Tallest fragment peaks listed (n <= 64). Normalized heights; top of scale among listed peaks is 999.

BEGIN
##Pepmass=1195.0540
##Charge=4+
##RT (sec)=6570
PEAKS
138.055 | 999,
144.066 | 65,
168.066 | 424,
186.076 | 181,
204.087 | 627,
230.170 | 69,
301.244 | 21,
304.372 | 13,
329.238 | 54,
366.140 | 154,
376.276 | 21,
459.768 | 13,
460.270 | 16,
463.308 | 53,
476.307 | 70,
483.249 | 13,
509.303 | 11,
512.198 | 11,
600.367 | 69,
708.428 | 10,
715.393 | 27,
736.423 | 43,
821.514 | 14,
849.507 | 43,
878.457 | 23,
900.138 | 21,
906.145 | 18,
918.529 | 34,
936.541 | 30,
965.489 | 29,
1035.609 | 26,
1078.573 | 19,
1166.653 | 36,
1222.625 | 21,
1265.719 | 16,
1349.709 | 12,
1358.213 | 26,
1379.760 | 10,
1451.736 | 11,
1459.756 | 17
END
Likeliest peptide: [+229.1629]-VFPYISVMVNNGSLSYDHSK[+229.1629] carrying about 2061 Da of N-glycan of unsettled composition, taking the precursor as the M+1 isotope peak
Confidence: 0.90
Observed mass: 4776.187 Da
Assigned peaks:
- 138.055: oxonium HexNAc fragment
- 144.066: oxonium HexNAc fragment
- 168.066: oxonium HexNAc-2H2O
- 186.076: oxonium HexNAc-H2O
- 204.087: oxonium HexNAc
- 230.170: cleaved tag
- 301.244: a1
- 329.238: b1
- 366.140: oxonium HexHexNAc
- 376.276: y1
- 463.308: y2
- 476.307: b2
- 483.249: y6^2
- 512.198: oxonium HexHexNAcFuc
- 600.367: y3
- 708.428: a4
- 715.393: y4
- 736.423: b4
- 821.514: a5
- 849.507: b5
- 878.457: y5
- 918.529: b6-H2O
- 936.541: b6
- 965.489: y6
- 1035.609: b7
- 1078.573: y7
- 1166.653: b8
- 1222.625: y9
- 1265.719: b9
- 1358.213: Y0^2
- 1379.760: b10
- 1459.756: Y1^2

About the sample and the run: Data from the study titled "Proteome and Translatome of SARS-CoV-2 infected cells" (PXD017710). The sample was prepared from Homo sapiens. Recorded for this sample: run type: fraction series; material: cells; fraction: 8. The proteins had been digested by trypsin. Mass spectrometer: Q Exactive HF. Fragmentation method: HCD.